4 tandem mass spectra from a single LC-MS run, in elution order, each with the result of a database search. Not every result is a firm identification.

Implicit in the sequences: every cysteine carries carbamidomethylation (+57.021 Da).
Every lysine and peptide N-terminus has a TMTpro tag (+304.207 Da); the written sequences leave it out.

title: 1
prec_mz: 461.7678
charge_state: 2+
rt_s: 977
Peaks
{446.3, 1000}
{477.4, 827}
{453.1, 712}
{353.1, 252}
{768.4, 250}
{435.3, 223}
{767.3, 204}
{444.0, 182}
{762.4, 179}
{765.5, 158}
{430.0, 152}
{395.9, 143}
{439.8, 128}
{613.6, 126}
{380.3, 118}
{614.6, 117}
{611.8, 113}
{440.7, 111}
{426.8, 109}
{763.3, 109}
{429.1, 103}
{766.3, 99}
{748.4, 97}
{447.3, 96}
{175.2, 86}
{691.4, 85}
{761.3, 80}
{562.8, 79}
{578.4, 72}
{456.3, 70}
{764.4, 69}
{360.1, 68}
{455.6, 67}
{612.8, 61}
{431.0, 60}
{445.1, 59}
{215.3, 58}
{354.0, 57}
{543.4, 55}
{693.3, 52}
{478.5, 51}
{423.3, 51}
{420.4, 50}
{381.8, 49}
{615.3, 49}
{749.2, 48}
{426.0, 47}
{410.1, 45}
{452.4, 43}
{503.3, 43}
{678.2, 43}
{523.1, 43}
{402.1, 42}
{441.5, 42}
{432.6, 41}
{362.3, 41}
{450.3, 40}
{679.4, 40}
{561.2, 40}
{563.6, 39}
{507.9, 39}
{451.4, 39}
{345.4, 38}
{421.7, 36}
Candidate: none found

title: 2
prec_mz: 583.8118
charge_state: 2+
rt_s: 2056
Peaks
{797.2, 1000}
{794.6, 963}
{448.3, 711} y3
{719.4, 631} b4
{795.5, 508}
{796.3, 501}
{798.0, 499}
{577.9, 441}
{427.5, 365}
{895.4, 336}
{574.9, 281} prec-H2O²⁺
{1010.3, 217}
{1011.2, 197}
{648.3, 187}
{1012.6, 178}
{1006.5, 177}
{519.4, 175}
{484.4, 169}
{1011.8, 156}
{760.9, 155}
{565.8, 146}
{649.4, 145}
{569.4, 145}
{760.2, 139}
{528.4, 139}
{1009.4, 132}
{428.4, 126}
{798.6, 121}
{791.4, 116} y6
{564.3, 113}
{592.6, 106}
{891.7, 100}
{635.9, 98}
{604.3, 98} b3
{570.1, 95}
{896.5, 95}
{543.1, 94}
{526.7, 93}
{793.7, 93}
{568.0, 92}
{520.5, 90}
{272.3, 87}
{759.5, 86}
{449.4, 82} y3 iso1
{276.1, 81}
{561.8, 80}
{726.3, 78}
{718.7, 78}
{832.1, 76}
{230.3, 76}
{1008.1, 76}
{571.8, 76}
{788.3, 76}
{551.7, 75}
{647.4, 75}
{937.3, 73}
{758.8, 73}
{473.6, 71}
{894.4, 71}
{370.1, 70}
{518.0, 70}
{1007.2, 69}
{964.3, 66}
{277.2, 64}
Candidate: AVEDLCR - 25%

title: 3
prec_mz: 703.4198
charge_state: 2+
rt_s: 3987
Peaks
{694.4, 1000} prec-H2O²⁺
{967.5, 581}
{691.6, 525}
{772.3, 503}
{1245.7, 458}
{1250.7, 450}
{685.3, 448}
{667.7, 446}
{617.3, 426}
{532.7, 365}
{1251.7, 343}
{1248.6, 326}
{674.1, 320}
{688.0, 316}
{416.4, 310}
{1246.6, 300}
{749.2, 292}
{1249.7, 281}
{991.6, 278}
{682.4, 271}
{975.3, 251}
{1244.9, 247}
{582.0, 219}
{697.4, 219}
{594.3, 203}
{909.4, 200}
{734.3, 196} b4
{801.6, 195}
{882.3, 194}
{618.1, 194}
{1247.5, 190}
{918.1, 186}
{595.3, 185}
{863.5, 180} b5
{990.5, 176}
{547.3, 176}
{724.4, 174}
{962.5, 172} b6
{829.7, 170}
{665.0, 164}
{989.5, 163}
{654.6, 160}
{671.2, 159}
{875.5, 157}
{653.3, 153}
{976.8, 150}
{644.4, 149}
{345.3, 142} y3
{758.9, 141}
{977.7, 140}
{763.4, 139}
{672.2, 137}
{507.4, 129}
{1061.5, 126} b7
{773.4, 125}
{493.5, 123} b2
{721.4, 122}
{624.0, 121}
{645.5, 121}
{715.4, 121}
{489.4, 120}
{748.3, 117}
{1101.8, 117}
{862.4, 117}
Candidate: STLQEVVGIR - 40%

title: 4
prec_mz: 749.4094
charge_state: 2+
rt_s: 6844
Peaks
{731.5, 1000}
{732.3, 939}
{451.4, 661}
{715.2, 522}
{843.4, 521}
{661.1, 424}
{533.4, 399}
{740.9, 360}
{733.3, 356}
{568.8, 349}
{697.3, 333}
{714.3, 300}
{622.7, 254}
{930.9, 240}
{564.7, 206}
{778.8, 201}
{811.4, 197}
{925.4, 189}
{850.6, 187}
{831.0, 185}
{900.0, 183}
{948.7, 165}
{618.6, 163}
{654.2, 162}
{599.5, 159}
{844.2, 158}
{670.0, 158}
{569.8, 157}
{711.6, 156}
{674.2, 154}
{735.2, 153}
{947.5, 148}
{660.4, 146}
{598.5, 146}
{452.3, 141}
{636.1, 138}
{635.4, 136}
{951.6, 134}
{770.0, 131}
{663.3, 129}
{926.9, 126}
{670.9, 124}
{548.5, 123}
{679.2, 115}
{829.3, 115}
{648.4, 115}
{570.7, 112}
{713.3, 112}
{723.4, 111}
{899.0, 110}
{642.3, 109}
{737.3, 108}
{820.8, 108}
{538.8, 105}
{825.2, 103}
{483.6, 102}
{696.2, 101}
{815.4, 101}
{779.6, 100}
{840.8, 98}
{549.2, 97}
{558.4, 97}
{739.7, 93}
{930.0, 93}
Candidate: no confident match

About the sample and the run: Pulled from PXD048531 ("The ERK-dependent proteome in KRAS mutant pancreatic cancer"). Taxon: Homo sapiens. Conditions of this sample: material: cultured cells; health: pancreatic ductal adenocarcinoma (KRAS mutant); extract: total peptides (global proteome); multiplexed conditions: SCH772984 1 uM vs vehicle (DMSO), 1 h and 24 h; fraction: 8. The protease here was trypsin. The instrument was Orbitrap Fusion Lumos, and the fragmentation method was CID. Fragment m/z values are accurate only to about 0.5.